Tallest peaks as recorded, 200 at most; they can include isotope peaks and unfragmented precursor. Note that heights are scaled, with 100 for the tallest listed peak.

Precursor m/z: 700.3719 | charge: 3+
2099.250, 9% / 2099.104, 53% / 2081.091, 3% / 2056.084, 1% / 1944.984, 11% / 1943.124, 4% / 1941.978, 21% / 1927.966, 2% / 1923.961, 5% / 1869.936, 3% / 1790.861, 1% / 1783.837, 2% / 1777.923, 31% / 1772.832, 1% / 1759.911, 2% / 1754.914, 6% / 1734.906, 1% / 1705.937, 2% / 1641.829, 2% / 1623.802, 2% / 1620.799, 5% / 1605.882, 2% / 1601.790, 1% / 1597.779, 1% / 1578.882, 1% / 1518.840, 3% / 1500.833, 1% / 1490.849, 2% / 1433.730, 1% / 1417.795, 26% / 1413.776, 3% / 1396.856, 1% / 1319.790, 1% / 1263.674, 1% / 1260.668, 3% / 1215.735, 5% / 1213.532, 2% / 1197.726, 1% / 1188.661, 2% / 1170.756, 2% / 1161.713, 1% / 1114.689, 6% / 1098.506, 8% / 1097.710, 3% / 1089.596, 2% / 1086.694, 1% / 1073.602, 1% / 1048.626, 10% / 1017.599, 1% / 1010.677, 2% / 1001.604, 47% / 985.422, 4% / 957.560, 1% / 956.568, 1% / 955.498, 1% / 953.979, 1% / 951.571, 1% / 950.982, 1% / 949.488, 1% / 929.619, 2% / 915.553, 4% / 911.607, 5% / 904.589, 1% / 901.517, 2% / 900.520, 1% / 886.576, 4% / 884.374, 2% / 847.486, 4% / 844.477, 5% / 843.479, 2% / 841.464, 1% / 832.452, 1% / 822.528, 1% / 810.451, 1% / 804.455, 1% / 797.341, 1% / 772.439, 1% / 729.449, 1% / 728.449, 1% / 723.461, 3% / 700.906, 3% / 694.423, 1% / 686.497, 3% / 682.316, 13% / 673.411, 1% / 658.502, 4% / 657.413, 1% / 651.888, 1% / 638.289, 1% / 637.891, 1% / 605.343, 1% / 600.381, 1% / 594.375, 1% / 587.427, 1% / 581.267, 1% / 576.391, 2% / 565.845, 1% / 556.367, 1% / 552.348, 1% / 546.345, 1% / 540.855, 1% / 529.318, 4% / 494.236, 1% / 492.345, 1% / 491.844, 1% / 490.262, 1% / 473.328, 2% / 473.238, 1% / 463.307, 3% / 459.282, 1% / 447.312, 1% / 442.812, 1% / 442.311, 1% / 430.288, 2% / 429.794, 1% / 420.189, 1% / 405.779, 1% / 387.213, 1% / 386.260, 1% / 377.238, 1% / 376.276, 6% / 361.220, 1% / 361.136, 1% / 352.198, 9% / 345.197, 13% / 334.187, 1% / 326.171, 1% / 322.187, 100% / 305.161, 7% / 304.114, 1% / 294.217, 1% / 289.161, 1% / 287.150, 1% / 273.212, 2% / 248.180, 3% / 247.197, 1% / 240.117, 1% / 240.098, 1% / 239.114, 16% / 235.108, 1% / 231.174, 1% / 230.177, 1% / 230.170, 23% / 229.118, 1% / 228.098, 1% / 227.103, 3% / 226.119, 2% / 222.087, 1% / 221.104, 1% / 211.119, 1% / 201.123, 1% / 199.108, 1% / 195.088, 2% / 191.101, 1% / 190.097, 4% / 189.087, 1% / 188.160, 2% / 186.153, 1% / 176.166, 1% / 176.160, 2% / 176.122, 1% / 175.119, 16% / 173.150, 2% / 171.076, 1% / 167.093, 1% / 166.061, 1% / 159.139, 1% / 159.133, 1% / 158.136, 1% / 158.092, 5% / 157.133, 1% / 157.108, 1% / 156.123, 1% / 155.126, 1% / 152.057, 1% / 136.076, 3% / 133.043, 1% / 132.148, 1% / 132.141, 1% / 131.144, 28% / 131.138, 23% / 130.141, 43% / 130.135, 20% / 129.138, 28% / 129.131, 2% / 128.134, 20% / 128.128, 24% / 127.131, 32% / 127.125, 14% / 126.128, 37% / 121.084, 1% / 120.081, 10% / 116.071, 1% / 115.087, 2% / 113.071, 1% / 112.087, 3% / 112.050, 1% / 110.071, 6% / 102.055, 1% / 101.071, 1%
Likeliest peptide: (tmt)-DLAK(tmt)DITSDTSGDFR [99%]
Mods: a TMT 6/10/11-plex tag on the N-terminus and a TMT 6/10/11-plex tag on K4 | Chemical formula: C84[13C]8H149N21[15N]2O32 | Theoretical neutral mass: 2098.0948 Da | Error: -0.4 ppm | Matched intensity: 71% | Bonds covered: 13 of 14 | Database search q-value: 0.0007 | Source protein: Annexin A1 (ANXA1, P04083) | Residues: 163-177 | Species: Homo sapiens | Order taken from the database: G12-D13
Assignments: 175.119 y1 +R | 322.187 y2 +F | 494.236 y4 +GD | 581.267 y5 +S | 682.316 y6 +T | 797.341 y7 +D | 884.374 y8 +S | 985.422 y9 +T | 1098.506 y10 +I | 1213.532 y11 +D | 1641.829 y13 +AK(tmt) | 1754.914 y14 +L | 345.197 b1 +(tmt)-D | 529.318 b3 +LA | 886.576 b4 +K(tmt) | 1001.604 b5 +D | 1114.689 b6 +I | 1215.735 b7 +T | 651.888 b8(2+) +S | 1417.795 b9 +D | 1518.840 b10 +T | 1605.882 b11 +S | 1777.923 b13 +GD | 157.108 y1-H2O | 158.092 y1-NH3 | 305.161 y2-NH3 | 420.189 y3-NH3 | 1197.726 b7-H2O | 1500.833 b10-H2O | 1759.911 b13-H2O | 430.288 a2 | 1086.694 a6 | 1490.849 a10 | 2099.104 precursor | 171.076 int. TS-H2O | 189.087 int. TS | 201.123 int. DI-CO | 229.118 int. DI | 304.114 int. TSD | 361.136 int. DTSG | 657.413 int. LAK(tmt)D | 112.087 R-NH3 immonium | 120.081 F immonium | 230.170 tag ion | 126.128 reporter | 127.125 reporter | 127.131 reporter | 128.128 reporter | 128.134 reporter | 129.131 reporter | 129.138 reporter | 130.135 reporter | 130.141 reporter | 131.138 reporter | 131.144 reporter | 121.084 F immonium isotope | 132.141 reporter isotope | 132.148 reporter isotope | 176.122 y1 isotope | 231.174 tag ion isotope

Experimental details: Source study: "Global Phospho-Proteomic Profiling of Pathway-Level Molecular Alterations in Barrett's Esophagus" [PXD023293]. Sample origin: Homo sapiens. Conditions of this sample: material: esophageal biopsy; multiplexed: Barrett's esophagus, paired adjacent normal and non-Barrett's control biopsies. The peptides come from proteins digested with trypsin. Acquisition was done on Q Exactive HF-X. The software merged each recognised isotope cluster into one peak at charge 1.